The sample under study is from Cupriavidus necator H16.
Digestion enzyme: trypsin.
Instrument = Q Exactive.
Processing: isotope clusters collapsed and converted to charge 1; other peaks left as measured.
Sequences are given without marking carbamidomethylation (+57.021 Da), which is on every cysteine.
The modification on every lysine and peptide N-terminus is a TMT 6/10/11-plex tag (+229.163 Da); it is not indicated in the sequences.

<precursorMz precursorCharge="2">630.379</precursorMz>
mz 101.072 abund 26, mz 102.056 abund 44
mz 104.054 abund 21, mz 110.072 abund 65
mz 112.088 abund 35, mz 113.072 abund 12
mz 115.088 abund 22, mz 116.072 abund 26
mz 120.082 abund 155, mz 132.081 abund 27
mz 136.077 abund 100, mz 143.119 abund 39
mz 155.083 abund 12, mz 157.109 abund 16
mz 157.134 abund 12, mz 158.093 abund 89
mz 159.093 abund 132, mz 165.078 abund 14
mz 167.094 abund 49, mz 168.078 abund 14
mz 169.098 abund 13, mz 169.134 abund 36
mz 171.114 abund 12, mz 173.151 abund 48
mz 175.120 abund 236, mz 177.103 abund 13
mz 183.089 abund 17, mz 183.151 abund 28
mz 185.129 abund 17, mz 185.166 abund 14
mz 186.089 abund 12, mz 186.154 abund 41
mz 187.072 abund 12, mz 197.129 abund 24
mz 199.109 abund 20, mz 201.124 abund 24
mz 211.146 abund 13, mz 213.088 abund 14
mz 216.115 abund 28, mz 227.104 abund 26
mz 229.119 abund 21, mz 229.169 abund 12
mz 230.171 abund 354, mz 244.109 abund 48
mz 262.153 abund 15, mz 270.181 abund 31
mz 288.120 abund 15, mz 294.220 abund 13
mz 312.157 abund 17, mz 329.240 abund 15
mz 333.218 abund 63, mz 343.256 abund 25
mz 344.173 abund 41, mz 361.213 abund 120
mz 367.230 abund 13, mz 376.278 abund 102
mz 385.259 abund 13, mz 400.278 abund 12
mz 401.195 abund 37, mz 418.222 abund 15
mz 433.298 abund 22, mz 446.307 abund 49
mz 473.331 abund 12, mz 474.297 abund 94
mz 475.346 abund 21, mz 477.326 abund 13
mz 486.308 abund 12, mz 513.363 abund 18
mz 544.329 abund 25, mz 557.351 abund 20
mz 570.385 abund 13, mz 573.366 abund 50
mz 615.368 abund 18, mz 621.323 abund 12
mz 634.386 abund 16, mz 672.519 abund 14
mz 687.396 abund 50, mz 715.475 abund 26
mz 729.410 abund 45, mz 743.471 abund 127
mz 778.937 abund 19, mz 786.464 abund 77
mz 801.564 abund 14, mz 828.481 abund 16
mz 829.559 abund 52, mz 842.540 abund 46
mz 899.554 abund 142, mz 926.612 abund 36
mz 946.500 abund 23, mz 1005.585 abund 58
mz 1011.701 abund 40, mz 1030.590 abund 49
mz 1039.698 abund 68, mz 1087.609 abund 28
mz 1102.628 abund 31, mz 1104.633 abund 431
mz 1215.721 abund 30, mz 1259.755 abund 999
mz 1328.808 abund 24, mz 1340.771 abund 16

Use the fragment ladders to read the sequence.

Neutral precursor mass: 1258.743 Da, from m/z 630.379 at charge 2+.

Start at 19.018 (water plus a proton) and follow the y series from the C-terminus:
y1 175.120: +156.102 = R
y3 418.222: +243.102 = tentatively D + Q, or E + N, or G + W, order unknown
y ion 687.396: +269.174 = tentatively L/I + R, order unknown
y ion 786.464: +99.068 = V
Gap from the last y ion to MH+: 473.29 = tentatively F + P, or L/I + M, after taking off the terminal +229.16, order unknown

b-ion series, N-terminus onward, starting at 1.007 (a proton):
b1 361.213: +360.206 = M with the terminal +229.16
b2 474.297: +113.084 = L/I
b3 573.366: +99.069 = V
b5 743.471: +170.105 = tentatively A + V, or G + L/I, order unknown
b6 842.540: +99.069 = V
b7 899.554: +57.014 = G
From: last b ion; to: whole peptide (MH+ - H2O); difference: 342.19 = tentatively R + W, order unknown

From b 899.554, y 175.120 and the neutral mass: 186.08 = W

Reading, N- to C-terminus: MLV(170.105 Da)VGWR (unresolved stretches are given as masses). I and L are not distinguished.

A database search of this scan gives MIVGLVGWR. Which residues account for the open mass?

GL accounts for the 170.105 gap (calc. 170.106).
Total: 1258.742 Da calculated, 1258.743 Da from the precursor.

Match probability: 0.99
Assigned peaks:
104.054	immonium M
112.088	immonium R-NH3
157.109	y1-H2O
158.093	y1-NH3
159.093	immonium W
175.120	y1
230.171	tag ion
270.181	IVG internal
333.218	a1
344.173	y2-NH3
361.213	b1
401.195	y3-NH3
418.222	y3
446.307	a2
474.297	b2
573.366	b3
687.396	y6
715.475	a5
743.471	b5
786.464	y7
842.540	b6
899.554	b7
1259.755	precursor